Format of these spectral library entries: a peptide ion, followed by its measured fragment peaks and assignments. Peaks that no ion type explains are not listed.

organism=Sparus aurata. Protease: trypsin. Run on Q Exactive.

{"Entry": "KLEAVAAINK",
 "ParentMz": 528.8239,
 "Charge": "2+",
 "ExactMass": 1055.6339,
 "mz_values": [84.045,84.081,86.097,87.056,102.055,129.102,130.086,147.113,244.128,261.155,374.238,445.275,516.312,683.403,686.416,815.458],
 "intensity_values": [15.3,99.0,62.7,13.2,8.2,100.0,13.1,16.1,14.1,22.2,8.9,8.8,8.2,11.4,9.7,7.8],
 "ion": ["Imm-E-H2O","Imm-K-NH3","Imm-L/I","Imm-N","Imm-E","y1-H2O","y1-NH3","y1","y2-NH3","y2","y3","y4","y5","b7","y7","y8"]}
Reliability: 99%

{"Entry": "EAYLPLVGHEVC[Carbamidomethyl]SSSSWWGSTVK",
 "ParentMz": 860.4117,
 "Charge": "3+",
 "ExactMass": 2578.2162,
 "mz_values": [183.077,183.149,195.088,201.087,211.144,246.181,324.130,346.140,347.229,364.150,423.198,491.282,504.293,633.335,677.360,863.441,950.477,1003.469,1037.509,1052.001,1124.527,1211.568,1371.592,1470.657,1599.703,1600.709,1793.791],
 "intensity_values": [25.6,25.5,18.8,75.9,46.4,14.1,14.2,26.7,16.9,100.0,19.4,63.7,28.8,42.4,56.2,12.8,22.1,11.1,14.5,66.5,13.9,37.4,44.9,44.3,13.2,21.9,17.4],
 "ion": ["b2-H2O","LP-CO internal","GH internal","b2","LP internal","y2","GHE internal","b3-H2O","y3","b3","VGHE internal","y5","PLVGH internal","PLVGHE internal","y6","y7","y8","y18++","y9","y19++","y10","y11","y12","y13","y14","y14 isotope","y16"]}
Reliability: 99%

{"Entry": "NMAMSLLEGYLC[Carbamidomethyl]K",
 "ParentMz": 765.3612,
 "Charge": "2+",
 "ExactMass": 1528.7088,
 "mz_values": [218.096,229.064,246.090,307.143,317.127,334.177,420.228,640.311,882.438,1082.548],
 "intensity_values": [52.7,35.4,100.0,48.6,72.2,24.6,42.5,76.4,45.0,51.8],
 "ion": ["a2","b2-NH3","b2","y2","b3","GYL internal","y3","y5","y7","y9"]}
Reliability: 99%

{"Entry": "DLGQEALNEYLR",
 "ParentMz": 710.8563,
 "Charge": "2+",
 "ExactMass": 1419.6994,
 "mz_values": [175.119,201.123,229.118,543.238,694.348,807.430,878.472,1007.510,1192.588],
 "intensity_values": [37.4,100.0,49.2,16.5,52.7,44.2,75.6,80.8,24.7],
 "ion": ["y1","a2","b2","b5","y5","y6","y7","y8","y10"]}
Reliability: 99%